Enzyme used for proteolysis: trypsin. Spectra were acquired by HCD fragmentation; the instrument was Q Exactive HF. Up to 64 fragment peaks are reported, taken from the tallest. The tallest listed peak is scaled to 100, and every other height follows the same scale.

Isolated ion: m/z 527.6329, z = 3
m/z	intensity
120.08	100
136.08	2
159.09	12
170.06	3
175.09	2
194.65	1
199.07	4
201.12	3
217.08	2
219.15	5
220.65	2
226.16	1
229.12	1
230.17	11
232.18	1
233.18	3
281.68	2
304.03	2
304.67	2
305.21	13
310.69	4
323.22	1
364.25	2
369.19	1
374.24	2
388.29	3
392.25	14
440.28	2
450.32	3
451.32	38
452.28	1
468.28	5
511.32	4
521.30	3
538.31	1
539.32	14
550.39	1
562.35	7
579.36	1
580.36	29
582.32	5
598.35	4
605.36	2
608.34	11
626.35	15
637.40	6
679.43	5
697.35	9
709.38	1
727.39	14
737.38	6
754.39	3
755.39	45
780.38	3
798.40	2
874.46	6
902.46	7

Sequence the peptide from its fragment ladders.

Since the precursor at m/z 527.6329 has charge 3+, its neutral mass is 1579.877 Da.

y series read C-terminus first; origin at water plus a proton (19.018):
y1 451.32: +432.30 = K(+304.21)
y2 580.36: +129.04 = E
y3 679.43: +99.07 = V
From the end of the y ladder to the whole peptide (MH+): 901.45 = a gap of unknown composition

From a start of one proton (1.007), the b ions read from the N-terminal end:
b1 392.25: +391.24 = S with the terminal +304.21
b2 539.32: +147.07 = F
b3 626.35: +87.03 = S
b4 755.39: +129.04 = E
b5 902.46: +147.07 = F
Last b -> MH+ - H2O (whole peptide): 660.41 = a gap of unknown composition

Answer: the peptide is [TMTpro]-SFSEFVEK[TMTpro], with calculated mass 1579.874 Da.

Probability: 0.99
Marked peaks: y1 = 451.32, y1++ = 226.16, y2 = 580.36, y3 = 679.43, b1 = 392.25, b2 = 539.32, b3 = 626.35, b4 = 755.39, b5 = 902.46, y2-H2O = 562.35, y2-H2O++ = 281.68, b2-H2O = 521.30, b3-H2O = 608.34, b4-H2O = 737.38, a1 = 364.25, a2 = 511.32, a3 = 598.35, a4 = 727.39, a5 = 874.46, internal SE-H2O = 199.07, internal VE-CO = 201.12, internal SE = 217.08, internal VE = 229.12, Imm-F = 120.08, whole tag = 305.21